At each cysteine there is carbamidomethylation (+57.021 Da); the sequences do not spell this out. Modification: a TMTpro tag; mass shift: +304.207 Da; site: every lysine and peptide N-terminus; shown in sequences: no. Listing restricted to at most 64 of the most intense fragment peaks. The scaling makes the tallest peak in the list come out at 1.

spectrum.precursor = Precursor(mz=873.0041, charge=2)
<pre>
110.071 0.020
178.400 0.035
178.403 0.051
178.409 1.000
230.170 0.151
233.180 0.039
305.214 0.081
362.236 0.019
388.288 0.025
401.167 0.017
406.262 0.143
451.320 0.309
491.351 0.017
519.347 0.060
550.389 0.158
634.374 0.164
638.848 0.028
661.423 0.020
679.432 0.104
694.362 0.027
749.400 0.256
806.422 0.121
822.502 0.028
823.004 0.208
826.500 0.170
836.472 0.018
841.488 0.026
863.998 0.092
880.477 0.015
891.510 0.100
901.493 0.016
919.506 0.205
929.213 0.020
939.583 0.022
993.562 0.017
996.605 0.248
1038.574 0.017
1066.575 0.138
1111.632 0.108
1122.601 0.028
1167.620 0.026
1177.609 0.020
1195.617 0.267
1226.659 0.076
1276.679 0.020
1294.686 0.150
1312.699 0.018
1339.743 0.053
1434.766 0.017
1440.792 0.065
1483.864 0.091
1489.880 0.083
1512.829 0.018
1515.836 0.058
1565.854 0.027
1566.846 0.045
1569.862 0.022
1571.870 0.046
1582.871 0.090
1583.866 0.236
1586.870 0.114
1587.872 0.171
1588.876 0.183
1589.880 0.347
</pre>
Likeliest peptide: TIDDGIFEVK [99%]
Mods: only the fixed ones
Chemical formula: C67[13C]14H131N13[15N]4O24
Explained intensity: 48%
Backbone bonds with an ion: 9 of 9
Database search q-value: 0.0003
Observed mass: 1743.994 Da
Peptide ends: one end was not made by the enzyme
Labelled peaks:
451.32 → y1
1195.62 → b8
749.40 → b4
996.61 → y6
919.51 → b6
826.50 → y4
634.37 → b3
550.39 → y2
1294.69 → b9
406.26 → b1
1066.58 → b7
806.42 → b5
1111.63 → y7
679.43 → y3
891.51 → a6
864.00 → p-H2O²⁺
305.21 → cleaved tag
1226.66 → y8
519.35 → b2
1339.74 → y9
1167.62 → a8
939.58 → y5
1276.68 → b9-H2O
661.42 → y3-H2O
1177.61 → b8-H2O
401.17 → int. IDDG
491.35 → a2
1038.57 → a7
901.49 → b6-H2O

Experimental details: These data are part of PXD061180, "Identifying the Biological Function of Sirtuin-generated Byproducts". Sample origin: Homo sapiens. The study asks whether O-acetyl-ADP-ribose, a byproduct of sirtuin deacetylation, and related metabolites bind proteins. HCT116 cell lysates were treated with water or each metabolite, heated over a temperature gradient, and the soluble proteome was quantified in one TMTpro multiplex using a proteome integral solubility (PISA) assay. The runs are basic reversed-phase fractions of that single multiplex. The sample: strain: HCT116; material: cell lysate; extract: soluble fraction after 48-58 °C heat gradient; multiplexed treatments: water control, O-acetyl-ADP-ribose, ADP-ribose, nicotinamide, NAD, AMP (1 mM each). Digestion: trypsin. The mass spectrometer used was Orbitrap Fusion Lumos, with HCD as the fragmentation method.